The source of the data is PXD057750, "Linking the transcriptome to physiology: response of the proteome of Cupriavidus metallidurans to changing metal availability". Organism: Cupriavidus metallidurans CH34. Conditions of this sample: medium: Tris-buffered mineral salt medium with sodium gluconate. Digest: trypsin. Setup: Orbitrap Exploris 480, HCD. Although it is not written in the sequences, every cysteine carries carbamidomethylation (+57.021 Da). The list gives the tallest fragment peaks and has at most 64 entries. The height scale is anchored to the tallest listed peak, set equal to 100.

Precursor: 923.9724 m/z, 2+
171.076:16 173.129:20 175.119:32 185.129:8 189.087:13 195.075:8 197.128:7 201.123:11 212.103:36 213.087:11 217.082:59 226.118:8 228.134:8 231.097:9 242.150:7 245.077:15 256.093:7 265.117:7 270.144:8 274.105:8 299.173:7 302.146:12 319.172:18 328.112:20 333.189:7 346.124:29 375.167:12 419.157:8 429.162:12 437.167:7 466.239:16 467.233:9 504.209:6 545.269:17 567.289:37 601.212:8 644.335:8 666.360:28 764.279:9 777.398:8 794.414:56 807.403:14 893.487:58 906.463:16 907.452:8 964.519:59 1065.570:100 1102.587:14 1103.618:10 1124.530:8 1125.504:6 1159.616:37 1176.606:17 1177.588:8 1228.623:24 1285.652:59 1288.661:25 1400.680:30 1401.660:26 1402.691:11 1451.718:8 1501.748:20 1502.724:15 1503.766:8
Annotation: 175.12 = y1 +R, 333.19 = y3 +AS, 545.27 = y5 +PD, 644.34 = y6 +V, 807.40 = y7 +Y, 906.46 = y8 +V, 1102.59 = y10 +PV, 1159.62 = y11 +G, 1288.66 = y12 +E, 1451.72 = y13 +Y, 185.13 = b2 +IA, 1285.65 = b12-NH3, 256.09 = internal DAS-H2O, 274.11 = internal DAS, 375.17 = internal PNY, 504.21 = internal PNYE
Proposed peptides:
1. IAPNYEGPVVYVPDASR [99%]
Calculated monoisotopic mass: 1845.9261 Da
Error: +2.2 ppm
Matched intensity: 23%
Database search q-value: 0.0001
Protein: Methionine synthase (metH, Q1LSA2)
Measured neutral mass: 1845.930 Da
Probable second peptide in the scan: TDETDGYTAVQVTFGSR (2+), giving 217.08 = b2, 319.17 = y3, 346.12 = b3, 466.24 = y4, 567.29 = y5, 666.36 = y6, 794.41 = y7, 893.49 = y8, 964.52 = y9, 1065.57 = y10, 1400.68 = y13